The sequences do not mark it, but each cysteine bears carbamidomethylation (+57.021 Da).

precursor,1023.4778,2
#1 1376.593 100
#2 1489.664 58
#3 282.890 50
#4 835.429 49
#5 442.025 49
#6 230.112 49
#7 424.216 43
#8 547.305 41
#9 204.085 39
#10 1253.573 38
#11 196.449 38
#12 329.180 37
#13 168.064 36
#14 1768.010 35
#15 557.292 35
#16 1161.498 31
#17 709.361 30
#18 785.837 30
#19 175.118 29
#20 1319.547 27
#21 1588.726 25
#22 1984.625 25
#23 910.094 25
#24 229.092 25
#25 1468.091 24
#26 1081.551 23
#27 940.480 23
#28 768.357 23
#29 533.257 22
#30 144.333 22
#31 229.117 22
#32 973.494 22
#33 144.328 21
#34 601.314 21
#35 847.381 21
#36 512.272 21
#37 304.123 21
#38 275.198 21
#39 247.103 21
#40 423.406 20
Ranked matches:
1. VETQVIGSAGQEDAQGEAEK | high
Mods: none; Chemical formula: C83H136N24O36; Intensity explained: 29%; Cleavages seen: 8 of 19; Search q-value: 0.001; From protein: ATP-dependent RNA helicase (DDX51, A0A671W2L9); Residues whose order the peaks leave open: V1-E2, T3-Q4, S8-A9, G10-E12, D13-Q15, G16-K20
Peak labels:
b2	229.117
y3-H2O	329.180
y5	533.257
b5	557.292
y8	847.381
y11	1161.498
y13	1319.547
y14	1376.593
y15	1489.664
y16	1588.726

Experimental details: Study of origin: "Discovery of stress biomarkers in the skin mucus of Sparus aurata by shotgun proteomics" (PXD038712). Organism(s): Sparus aurata. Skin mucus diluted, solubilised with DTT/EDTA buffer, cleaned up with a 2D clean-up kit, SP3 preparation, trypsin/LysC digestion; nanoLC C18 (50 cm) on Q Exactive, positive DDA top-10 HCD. Sample conditions: material: skin mucus; treatment: hypoxia. The proteins were cleaved with trypsin. Spectra from Q Exactive.